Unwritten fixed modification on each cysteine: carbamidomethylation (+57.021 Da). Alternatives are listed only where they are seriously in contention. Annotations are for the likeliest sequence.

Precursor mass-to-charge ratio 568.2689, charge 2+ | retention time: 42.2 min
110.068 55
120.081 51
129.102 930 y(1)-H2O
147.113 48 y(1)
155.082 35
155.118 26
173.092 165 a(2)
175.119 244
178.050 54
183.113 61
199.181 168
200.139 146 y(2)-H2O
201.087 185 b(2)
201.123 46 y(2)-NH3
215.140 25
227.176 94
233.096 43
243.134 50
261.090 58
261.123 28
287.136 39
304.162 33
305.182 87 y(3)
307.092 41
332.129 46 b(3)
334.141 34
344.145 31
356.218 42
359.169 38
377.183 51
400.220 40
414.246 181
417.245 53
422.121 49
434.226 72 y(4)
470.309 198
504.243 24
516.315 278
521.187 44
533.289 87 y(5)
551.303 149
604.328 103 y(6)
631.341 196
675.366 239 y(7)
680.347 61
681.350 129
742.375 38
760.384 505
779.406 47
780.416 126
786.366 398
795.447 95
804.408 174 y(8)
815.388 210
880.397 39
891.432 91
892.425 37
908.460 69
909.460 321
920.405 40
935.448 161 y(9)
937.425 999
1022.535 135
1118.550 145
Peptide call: AEMEAAVESAK, almost certain, 99%
PTMs: none
Formula: C46H78N12O19S
Mass error: +0.5 ppm
Matched intensity: 29%
Protein match: Probable methylmalonate-semialdehyde/malonate-semialdehyde dehydrogenase [acylating], mitochondrial (g.40627, A0A1B6FTY0)
Residues: 63-73
Neutral mass: 1134.523 Da
Order not fixed by the main ion series: A1-E2, S9-A10
Probable co-eluting peptide: LLEVEHPAAR [z=2] - 175.119 is y(1) | 227.176 is b(2) | 356.218 is b(3) | 414.246 is y(4) | 551.303 is y(5) | 680.347 is y(6) | 908.460 is y(8)

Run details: Sample details: organism: Cuerna striata; material: spermatostyles (pooled from several males); extract: SDS-PAGE gel slice, in-gel tryptic digest; fraction: gel slice 2. The digest was prepared with trypsin. Tandem mass spectra were obtained on Orbitrap Fusion Lumos.